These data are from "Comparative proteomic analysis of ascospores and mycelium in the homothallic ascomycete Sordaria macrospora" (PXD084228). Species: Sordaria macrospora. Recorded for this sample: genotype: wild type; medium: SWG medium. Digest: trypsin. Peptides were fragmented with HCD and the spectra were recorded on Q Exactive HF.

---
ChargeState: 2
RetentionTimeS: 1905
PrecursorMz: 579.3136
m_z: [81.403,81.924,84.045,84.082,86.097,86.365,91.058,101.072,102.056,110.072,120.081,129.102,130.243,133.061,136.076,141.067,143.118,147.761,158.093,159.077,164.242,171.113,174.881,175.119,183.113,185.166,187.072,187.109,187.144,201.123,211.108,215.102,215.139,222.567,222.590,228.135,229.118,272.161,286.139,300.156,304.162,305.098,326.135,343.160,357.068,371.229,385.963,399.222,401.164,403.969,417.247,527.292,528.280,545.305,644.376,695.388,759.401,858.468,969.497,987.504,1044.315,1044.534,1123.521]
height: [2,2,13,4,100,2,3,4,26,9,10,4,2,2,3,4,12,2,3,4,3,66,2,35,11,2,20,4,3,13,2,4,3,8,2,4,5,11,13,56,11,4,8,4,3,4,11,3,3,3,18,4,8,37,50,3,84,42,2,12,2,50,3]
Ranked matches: {"LGEVDVQLER": "99%"}
Mods: none
Molecular formula: C49H84N14O18
Precursor error: +3.3 ppm
Share of listed intensity explained: 86%
Bond coverage: 9 of 9
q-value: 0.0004
Organism: Sordaria macrospora
Precursor neutral mass: 1156.613 Da
Residues whose order the peaks leave open: none
Assignments: 175.119 = y1 | 304.162 = y2 | 417.247 = y3 | 545.305 = y4 | 644.376 = y5 | 759.401 = y6 | 858.468 = y7 | 987.504 = y8 | 1044.534 = y9 | 171.113 = b2 | 300.156 = b3 | 399.222 = b4 | 158.093 = y1-NH3 | 527.292 = y4-H2O | 528.280 = y4-NH3 | 969.497 = y8-H2O | 143.118 = a2 | 272.161 = a3 | 371.229 = a4 | 159.077 = internal GE-CO | 187.072 = internal GE | 187.109 = internal VD-CO | 201.123 = internal EV-CO | 211.108 = internal EV-H2O | 215.102 = internal VD | 228.135 = internal VQ | 229.118 = internal EV | 286.139 = internal GEV | 343.160 = internal DVQ | 401.164 = internal GEVD | 84.045 = imm E-H2O | 86.097 = imm L/I | 101.072 = imm Q | 102.056 = imm E